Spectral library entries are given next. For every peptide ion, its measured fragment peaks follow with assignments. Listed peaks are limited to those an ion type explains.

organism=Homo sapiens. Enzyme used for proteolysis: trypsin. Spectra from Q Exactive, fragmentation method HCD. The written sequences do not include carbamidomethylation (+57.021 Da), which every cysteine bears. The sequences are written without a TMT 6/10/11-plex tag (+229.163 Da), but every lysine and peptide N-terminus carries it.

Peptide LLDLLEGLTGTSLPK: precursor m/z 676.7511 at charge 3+
159.077;42 int TG,
187.071;24 int EG,
197.129;16 int LT-H2O,
215.139;34 int LT,
230.170;209 cleaved tag,
237.168;25 y2²⁺,
243.134;30 int LE,
254.149;30 int GLT-H2O,
272.160;42 int GLT,
300.156;11 int LEG,
315.260;28 a1,
343.254;54 b1,
376.276;190 y1,
456.339;45 b2,
473.329;1000 y2,
571.365;353 b3,
586.413;82 y3,
673.445;60 y4,
684.449;405 b4,
769.541;23 a5,
774.492;34 y5,
797.534;247 b5,
831.514;47 y6,
898.575;22 a6,
914.555;11 y7-H2O,
926.572;185 b6,
932.562;27 y7,
983.597;348 b7,
1068.688;30 a8,
1096.676;39 b8
Reliability: 0.99